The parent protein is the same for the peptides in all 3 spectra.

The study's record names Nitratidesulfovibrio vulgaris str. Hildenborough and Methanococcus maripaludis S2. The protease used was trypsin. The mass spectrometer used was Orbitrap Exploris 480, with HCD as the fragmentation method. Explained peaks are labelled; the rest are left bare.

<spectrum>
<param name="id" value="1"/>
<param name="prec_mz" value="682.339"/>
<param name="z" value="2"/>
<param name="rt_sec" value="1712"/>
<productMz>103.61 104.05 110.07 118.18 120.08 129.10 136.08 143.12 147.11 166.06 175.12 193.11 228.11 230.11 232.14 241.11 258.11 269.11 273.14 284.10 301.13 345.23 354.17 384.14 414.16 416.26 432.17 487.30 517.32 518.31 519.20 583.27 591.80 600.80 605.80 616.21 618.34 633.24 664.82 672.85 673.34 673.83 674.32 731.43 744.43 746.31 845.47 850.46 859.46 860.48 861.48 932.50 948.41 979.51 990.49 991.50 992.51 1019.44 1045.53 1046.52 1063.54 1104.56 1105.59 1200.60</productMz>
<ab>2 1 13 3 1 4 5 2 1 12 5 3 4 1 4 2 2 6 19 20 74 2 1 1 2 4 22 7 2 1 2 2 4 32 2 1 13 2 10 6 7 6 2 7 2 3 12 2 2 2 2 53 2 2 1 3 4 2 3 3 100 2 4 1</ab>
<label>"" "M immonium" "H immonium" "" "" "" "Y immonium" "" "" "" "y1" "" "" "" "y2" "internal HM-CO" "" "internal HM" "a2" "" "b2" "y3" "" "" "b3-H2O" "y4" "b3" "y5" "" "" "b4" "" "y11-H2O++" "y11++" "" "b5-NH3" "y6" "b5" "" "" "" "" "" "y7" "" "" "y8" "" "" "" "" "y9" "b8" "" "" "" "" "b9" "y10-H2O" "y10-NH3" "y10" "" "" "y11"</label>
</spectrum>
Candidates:
1) YHMSNLMAAIGR [0.99]

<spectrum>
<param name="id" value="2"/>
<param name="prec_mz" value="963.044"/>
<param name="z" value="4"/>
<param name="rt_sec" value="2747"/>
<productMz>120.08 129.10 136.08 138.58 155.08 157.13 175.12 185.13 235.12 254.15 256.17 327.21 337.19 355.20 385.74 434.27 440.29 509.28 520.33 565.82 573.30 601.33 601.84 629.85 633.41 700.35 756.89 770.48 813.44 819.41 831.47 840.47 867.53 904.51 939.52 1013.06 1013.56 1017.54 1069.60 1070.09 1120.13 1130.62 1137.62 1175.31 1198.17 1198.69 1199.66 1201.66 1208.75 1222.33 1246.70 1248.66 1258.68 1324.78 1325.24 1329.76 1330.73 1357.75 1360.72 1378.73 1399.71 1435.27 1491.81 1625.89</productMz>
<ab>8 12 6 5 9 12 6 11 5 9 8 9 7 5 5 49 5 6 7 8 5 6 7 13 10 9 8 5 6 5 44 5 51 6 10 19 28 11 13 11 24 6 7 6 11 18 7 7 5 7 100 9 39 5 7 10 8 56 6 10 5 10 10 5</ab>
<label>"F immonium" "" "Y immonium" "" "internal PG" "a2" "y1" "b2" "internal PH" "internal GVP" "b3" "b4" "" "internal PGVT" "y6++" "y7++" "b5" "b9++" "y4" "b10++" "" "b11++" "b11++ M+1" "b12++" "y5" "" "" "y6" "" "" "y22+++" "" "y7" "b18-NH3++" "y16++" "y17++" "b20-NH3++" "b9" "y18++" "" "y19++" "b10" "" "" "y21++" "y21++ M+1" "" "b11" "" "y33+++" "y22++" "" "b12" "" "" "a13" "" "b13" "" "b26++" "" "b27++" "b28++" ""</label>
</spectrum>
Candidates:
1) ALAAIYREELAGVPGVTLFATRPEDDIIPHIFVVR [0.99]

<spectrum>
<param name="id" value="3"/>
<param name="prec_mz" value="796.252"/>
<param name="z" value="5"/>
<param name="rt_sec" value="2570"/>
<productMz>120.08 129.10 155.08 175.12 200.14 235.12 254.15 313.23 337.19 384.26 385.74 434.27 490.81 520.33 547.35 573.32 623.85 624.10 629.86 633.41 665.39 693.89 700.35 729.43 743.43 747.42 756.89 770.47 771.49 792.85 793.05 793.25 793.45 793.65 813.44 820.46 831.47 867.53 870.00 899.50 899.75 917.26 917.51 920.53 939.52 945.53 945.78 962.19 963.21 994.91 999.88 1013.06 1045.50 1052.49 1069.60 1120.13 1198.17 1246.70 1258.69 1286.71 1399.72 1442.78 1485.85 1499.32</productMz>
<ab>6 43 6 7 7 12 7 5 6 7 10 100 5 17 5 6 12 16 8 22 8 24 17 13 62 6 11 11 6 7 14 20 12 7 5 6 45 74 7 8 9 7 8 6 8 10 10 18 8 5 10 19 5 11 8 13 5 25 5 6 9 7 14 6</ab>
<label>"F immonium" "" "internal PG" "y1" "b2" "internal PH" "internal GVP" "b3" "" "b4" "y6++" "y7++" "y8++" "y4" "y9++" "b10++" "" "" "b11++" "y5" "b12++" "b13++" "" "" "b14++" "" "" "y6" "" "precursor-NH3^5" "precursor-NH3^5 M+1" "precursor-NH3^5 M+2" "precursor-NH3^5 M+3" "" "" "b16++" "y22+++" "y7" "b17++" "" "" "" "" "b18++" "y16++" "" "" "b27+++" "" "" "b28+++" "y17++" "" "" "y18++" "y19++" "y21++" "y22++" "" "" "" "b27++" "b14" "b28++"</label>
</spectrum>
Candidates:
1) KALAAIYREELAGVPGVTLFATRPEDDIIPHIFVVR [0.99]

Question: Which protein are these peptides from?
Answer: Aminotransferase, DegT/DnrJ/EryC1/StrS family (DVU_0075, Q72FY8, Nitratidesulfovibrio vulgaris).

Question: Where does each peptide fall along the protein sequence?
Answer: YHMSNLMAAIGR (239-250), KALAAIYREELAGVPGVTLFATRPEDDIIPHIFVVR (265-300), ALAAIYREELAGVPGVTLFATRPEDDIIPHIFVVR (266-300).

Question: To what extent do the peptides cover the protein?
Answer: 13% of the sequence (48 out of 377 residues).